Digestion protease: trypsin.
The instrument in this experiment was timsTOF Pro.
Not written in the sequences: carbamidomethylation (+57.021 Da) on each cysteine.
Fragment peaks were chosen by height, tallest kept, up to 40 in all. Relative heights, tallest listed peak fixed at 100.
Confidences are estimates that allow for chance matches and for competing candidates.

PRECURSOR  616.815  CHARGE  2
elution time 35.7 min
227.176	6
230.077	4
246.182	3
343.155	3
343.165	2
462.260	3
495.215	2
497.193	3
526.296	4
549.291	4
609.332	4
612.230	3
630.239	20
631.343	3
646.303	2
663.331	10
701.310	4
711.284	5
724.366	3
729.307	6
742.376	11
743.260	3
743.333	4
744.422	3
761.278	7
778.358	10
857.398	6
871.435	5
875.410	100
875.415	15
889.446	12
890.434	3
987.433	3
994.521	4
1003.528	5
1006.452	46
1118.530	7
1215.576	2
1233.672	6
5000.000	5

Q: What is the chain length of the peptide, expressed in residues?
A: It contains 11 residues.

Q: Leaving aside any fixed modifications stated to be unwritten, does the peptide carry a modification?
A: No reportable modification.

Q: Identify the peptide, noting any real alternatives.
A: {"ILMPDNSTDVK": "99%"}

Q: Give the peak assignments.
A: 227.18: b2; 230.08: internal-DN; 246.18: y2; 462.26: y4; 495.22: y9-17(2+); 549.29: y5; 630.24: internal-PDNSTD; 646.30: y6-17; 663.33: y6; 778.36: y7; 857.40: y8-18; 875.41: y8; 987.43: b9; 1006.45: y9

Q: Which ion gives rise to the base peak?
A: mz=875.410; ion=y8; description=the last 8 residues (PDNSTDVK), charge 1+

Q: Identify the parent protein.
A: Acetyltransferase component of pyruvate dehydrogenase complex (EDS130_LOCUS886, A0A813MTM5, Adineta ricciae), residues 85 to 95 (shared; other genes: 10).

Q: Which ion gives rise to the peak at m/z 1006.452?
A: Peak m/z 1006.452 -> y9: the last 9 residues (MPDNSTDVK), charge 1+.

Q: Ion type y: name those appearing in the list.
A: y2, y4, y5, y6, y7, y8 and y9.